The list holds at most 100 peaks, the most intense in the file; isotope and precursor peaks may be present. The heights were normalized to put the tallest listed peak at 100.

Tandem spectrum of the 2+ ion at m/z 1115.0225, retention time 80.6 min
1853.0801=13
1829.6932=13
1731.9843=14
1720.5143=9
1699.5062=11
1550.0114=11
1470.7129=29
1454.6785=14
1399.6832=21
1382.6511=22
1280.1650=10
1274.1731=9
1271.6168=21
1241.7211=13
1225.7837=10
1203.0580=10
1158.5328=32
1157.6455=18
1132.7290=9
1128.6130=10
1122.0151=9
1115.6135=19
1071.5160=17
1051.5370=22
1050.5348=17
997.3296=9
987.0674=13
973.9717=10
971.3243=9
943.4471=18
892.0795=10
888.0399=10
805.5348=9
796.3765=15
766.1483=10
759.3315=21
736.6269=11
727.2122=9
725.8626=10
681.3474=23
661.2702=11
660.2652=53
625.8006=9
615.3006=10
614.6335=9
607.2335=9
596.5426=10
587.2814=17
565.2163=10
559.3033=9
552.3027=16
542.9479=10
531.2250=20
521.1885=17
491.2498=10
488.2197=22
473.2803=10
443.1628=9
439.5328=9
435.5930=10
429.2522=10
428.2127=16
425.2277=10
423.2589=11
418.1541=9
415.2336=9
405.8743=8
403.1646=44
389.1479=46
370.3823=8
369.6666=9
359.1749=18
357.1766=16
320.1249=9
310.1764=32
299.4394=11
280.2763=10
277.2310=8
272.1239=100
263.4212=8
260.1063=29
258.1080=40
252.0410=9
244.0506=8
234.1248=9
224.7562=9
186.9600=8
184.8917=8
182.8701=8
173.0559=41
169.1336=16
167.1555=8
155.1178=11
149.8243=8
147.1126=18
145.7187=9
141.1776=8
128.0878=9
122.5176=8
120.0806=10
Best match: [Carbamyl]-EVMQEVAQLSQFDEELYK
Estimated probability: 99%
PTMs: carbamylation on the N-terminus
Chemical formula: C97H149N23O35S
Calculated mass: 2228.0307 Da
Mass error: -0.1 ppm
Explained intensity: 47%
From protein: Serine--tRNA ligase, cytoplasmic (SARS1, P49591)
Position in protein: 232-249
Organism: Homo sapiens
Residues the ladder does not order: none
Peak annotations:
imm. F: 120.0806
y1: 147.1126
b1: 173.0559
b2: 272.1239
y2: 310.1764
internal QEV: 357.1766
internal VMQ: 359.1749
internal MQE: 389.1479
b3: 403.1646
y3: 423.2589
internal QEVA: 428.2127
internal VMQE: 488.2197
internal FDEE: 521.1885
b4: 531.2250
y4: 552.3027
b5: 660.2652
b5 13C: 661.2702
y5: 681.3474
b6: 759.3315
y6: 796.3765
y7: 943.4471
b9: 1071.5160
b10: 1158.5328
y10: 1271.6168
y11-NH3: 1382.6511
y11: 1399.6832
y12: 1470.7129

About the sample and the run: Source species: Homo sapiens. Peptides were generated by digestion with trypsin. The spectra were recorded with HCD fragmentation.